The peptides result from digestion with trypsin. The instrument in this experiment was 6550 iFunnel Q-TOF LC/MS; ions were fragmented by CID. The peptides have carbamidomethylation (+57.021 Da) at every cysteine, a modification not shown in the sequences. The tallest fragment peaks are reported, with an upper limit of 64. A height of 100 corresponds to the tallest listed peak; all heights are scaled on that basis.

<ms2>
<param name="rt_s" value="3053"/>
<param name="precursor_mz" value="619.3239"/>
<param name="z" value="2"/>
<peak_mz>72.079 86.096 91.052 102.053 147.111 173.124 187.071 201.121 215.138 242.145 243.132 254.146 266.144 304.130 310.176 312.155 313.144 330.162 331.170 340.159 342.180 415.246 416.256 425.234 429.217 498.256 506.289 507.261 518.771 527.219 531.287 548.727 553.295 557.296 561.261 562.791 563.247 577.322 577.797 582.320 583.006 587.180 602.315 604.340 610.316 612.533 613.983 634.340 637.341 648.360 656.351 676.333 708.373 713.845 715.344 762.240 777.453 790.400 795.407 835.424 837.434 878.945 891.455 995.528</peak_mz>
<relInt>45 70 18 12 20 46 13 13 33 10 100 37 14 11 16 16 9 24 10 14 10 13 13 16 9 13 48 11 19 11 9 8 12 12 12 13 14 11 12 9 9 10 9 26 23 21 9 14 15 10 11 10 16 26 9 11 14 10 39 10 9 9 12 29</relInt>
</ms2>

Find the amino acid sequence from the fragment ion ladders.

In neutral form, the 2+ precursor at m/z 619.3239 has a mass of 1236.633 Da.

y ladder, read from the C-terminal end, beginning with water plus a proton (19.018):
y1 147.111: +128.093 = K
y2 310.176: +163.065 = Y
y4 506.289: +196.113 = a gap that could be P + V
y5 637.341: +131.052 = M
y6 708.373: +71.032 = A
y7 795.407: +87.034 = S
y9 995.528: +200.121 = a gap that could be L/I + S, or T + V
Gap between the last y ion and the whole peptide (MH+): 242.11 = a gap that could be E + L/I, or N + Q

Beginning at a proton (1.007), read the b ions from the N-terminus:
b2 243.132: +242.125 = a gap that could be E + L/I, or K + N
b3 330.162: +87.030 = S

Given the precursor mass, the b ion at 330.162 and the y ion at 795.407 break bonds that are 113.08 apart: L/I

Combined: [242.125]SLSAM[196.113]YK. These steps give only the mass of each gap. L = Leu or Ile.

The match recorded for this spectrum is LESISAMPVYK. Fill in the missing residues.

LE weighs 242.127, for the gap of 242.125.
PV weighs 196.121, for the gap of 196.113.
Total: 1236.642 Da calculated, 1236.633 Da from the precursor.

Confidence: 90%
Ions assigned: 147.111: y1, 310.176: y2, 506.289: y4, 637.341: y5, 708.373: y6, 795.407: y7, 995.528: y9, 498.256: y9^2, 562.791: y10^2, 243.132: b2, 330.162: b3, 891.455: y8-NH3, 312.155: b3-H2O, 425.234: b4-H2O, 215.138: a2, 610.316: parent-H2O^2, 201.121: internal-SI, 72.079: immonium V, 86.096: immonium L/I, 102.053: immonium E